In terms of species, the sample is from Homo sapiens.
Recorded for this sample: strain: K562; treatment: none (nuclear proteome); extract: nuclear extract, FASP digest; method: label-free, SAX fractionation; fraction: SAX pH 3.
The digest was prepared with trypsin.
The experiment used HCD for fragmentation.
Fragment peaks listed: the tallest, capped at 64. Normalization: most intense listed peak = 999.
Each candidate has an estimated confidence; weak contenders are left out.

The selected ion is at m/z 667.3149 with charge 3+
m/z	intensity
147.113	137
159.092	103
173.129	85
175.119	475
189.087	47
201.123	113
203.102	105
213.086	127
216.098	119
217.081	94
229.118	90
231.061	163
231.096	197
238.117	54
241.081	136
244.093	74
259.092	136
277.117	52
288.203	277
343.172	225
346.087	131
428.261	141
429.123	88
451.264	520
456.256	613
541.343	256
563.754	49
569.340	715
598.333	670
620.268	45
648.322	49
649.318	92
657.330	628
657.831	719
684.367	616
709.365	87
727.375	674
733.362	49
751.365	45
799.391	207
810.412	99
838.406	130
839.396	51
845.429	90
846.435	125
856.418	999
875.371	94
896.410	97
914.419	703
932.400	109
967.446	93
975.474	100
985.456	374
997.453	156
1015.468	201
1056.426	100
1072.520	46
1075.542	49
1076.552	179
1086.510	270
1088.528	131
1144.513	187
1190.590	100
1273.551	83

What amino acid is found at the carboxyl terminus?
Arginine (R).

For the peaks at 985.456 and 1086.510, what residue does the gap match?
The residue mass of threonine (T) is 101.048, which matches the gap of 101.054.

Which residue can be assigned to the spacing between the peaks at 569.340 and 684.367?
The spacing of 115.027 matches aspartate (D), whose residue mass is 115.027.

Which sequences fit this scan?
RGEIIDN[Deamidated]DTEEEFYLR
Reliability: 99%

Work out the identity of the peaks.
y1 175.12; y2 288.20; y3 451.26; y4 598.33; y5 727.38; y6 856.42; y7 985.46; y8 1086.51; b3 343.17; b4 456.26; b5 569.34; b6 684.37; b7 799.39; b8 914.42; b9 1015.47; b10 1144.51; b11 1273.55; y5-H2O 709.37; y6-H2O 838.41; y6-NH3 839.40; y7-H2O 967.45; b8-H2O 896.41; b9-H2O 997.45; b10-H2O++ 563.75; a4 428.26; a5 541.34; DT-CO internal 189.09; ID-CO internal 201.12; TE-CO internal 203.10; TE-H2O internal 213.09; DT internal 217.08; ID internal 229.12; DN[Deamidated] internal 231.06; TE internal 231.10; EE-H2O internal 241.08; EE internal 259.09; EF internal 277.12; DN[Deamidated]D internal 346.09

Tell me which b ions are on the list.
b3, b4, b5, b6, b7, b8, b9, b10 and b11.